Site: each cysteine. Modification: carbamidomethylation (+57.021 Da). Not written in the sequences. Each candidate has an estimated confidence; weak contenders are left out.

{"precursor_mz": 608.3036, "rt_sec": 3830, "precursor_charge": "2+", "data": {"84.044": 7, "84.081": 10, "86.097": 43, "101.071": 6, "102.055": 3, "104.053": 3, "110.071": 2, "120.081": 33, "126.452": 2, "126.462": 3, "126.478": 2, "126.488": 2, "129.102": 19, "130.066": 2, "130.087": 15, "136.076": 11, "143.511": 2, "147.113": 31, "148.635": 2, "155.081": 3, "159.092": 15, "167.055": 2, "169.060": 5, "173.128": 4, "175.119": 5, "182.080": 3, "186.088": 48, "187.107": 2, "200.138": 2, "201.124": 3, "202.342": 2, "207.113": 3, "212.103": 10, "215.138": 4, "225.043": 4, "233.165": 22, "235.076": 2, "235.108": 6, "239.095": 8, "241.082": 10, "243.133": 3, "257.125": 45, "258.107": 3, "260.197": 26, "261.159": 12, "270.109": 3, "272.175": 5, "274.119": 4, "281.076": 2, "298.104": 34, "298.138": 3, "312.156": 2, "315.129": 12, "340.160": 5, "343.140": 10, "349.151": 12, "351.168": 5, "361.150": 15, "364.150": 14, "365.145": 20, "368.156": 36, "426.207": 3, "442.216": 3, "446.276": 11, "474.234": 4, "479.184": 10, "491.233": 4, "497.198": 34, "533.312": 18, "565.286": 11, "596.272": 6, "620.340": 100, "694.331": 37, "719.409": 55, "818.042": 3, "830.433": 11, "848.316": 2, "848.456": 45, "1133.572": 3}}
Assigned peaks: a1 at 84.044, Imm-K-NH3 at 84.081, Imm-L/I at 86.097, Imm-Q at 101.071, Imm-E at 102.055, y1-H2O at 129.102, y1-NH3 at 130.087, y1 at 147.113, a2 at 155.081, Imm-W at 159.092, int(GQ) at 186.088, int(VS) at 187.107, a3 at 212.103, int(AGQ) at 257.125, int(QE) at 258.107, y2 at 260.197, int(SW) at 274.119, int(GQE) at 315.129, a4 at 340.160, int(SSW-H2O) at 343.140, int(SSW) at 361.150, b4 at 368.156, y3 at 446.276, int(SSWL) at 474.234, b5-H2O at 479.184, b5 at 497.198, y4 at 533.312, b6 at 596.272, y5 at 620.340, y6 at 719.409, y7-H2O at 830.433, y7 at 848.456
Candidate peptides:
1. (pyro)-QAGQEVSSWLK [99%]
Mods: cyclisation to pyroglutamate on the N-terminus
Molecular formula: C54H82N14O18
Theoretical neutral mass: 1214.5932 Da
Mass error: -0.4 ppm
Matched intensity: 67%
Order not shown by the fragments: Q1-Q4

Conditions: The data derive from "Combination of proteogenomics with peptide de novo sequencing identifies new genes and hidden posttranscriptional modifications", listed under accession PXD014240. The sample originates from Sordaria macrospora. Digestion: trypsin.